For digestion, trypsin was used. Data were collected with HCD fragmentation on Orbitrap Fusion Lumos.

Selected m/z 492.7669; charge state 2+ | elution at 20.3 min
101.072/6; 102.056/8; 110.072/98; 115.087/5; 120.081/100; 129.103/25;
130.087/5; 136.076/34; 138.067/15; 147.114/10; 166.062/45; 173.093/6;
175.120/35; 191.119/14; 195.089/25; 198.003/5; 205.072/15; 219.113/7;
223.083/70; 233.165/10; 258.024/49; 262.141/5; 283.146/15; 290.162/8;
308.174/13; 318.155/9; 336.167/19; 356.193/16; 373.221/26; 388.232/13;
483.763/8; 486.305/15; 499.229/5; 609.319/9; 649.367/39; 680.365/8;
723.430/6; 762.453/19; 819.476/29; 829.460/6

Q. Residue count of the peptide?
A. 8 residues in total.

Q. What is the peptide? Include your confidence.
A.
1. [+27.9949]-HGLYLPTR	90%

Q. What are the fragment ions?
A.
Imm-H	110.072
Imm-Y	136.076
a1	138.067
b1	166.062
y1	175.120
a2	195.089
b2-H2O	205.072
b2	223.083
a3	308.174
b3-H2O	318.155
b3	336.167
y3-NH3	356.193
y3	373.221
precursor-H2O^2	483.763
y4	486.305
b4	499.229
y5	649.367
y6	762.453
y7	819.476

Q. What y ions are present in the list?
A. y1, y3, y4, y5, y6 and y7.

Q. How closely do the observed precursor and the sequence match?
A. Referenced to the computed m/z of 492.7667, the error is +0.4 ppm.